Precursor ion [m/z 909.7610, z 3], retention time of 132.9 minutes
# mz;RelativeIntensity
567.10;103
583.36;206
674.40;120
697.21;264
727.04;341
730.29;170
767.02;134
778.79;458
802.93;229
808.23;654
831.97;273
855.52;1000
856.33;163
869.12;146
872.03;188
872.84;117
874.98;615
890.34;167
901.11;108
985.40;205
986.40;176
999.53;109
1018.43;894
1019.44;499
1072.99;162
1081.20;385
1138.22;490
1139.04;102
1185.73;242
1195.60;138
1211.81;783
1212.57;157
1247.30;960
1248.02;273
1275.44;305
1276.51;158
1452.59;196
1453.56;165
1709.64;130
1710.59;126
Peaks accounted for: y5 (567.10); y9 (985.40); y11 +PL (1195.60); y13 +PC[+57.0215] (1452.59); y13++ (727.04); y15 +PC[+57.0215] (1709.64); y15++ (855.52); y17++ +C[+57.0215]Q (999.53); y18++ +F (1072.99); y20++ +PQ (1185.73); b4 (583.36); b5 +F (730.29); b6 +C[+57.0215] (890.34); b7 +Q (1018.43); b9 +PC[+57.0215] (1275.44); b11++ +PC[+57.0215] (767.02); b13++ +PL (872.03); b17++ (1081.20); b18++ +N (1138.22); b19++ +F (1211.81); b20++ +A (1247.30); b7 isotope (1019.44); b9 isotope (1276.51); y13 isotope (1453.56); y15 isotope (1710.59)
Rank 1: [+229.1629]-GAPQFC[+57.0215]QPC[+57.0215]PC[+57.0215]PLPHLANFAES, probability 99%
Precursor mass error: +0.2 ppm
Explained intensity: 68%
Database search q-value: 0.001
Protein: Laminin subunit alpha-4 (LAMA4, Q16363)
Location: 124-145
Protein's organism: Homo sapiens
Neutral mass: 2726.261 Da
Residues the ladder does not order: G1-A2, P3-Q4, P8-C9, P10-C11, P12-L13, P14-A17, E21-S22

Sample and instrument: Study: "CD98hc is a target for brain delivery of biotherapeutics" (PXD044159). Sample organism: Homo sapiens. The enzyme used for digestion was trypsin. Spectra from Orbitrap Fusion, fragmentation method CID. Low-resolution MS/MS; allow 0.5 m/z on fragment masses.